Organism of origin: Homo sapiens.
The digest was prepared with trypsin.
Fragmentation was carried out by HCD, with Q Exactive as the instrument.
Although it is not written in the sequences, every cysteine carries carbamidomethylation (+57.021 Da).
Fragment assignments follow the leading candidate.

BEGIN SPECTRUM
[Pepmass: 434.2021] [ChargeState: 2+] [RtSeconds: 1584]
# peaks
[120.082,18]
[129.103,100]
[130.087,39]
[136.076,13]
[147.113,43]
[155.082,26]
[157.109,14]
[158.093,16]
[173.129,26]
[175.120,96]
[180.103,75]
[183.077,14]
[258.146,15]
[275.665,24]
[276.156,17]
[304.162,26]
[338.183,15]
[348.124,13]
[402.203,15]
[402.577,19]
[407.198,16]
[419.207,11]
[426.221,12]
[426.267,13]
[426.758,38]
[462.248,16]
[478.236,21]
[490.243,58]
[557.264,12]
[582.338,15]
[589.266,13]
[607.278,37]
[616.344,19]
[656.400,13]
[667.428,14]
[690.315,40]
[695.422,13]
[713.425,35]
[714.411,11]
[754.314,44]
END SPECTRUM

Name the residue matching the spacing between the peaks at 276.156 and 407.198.
The difference is 131.042, which corresponds to methionine (M), residue mass 131.040.

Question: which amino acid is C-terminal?
K, that is, lysine.

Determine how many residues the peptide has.
The peptide has 7 residues.

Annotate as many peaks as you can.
[(129.103, "y(1)-H2O"), (754.314, "y(6)"), (147.113, "y(1)"), (690.315, "y(6)-CH4SO"), (130.087, "y(1)-NH3"), (607.278, "y(5)"), (478.236, "y(4)"), (276.156, "y(2)"), (407.198, "y(3)"), (258.146, "y(2)-H2O"), (402.203, "precursor-CH4SO++"), (589.266, "y(5)-H2O"), (348.124, "M[Oxidation]EA internal")]

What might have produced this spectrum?
IM[Oxidation]EAMEK
Conf.: confident
Next best: -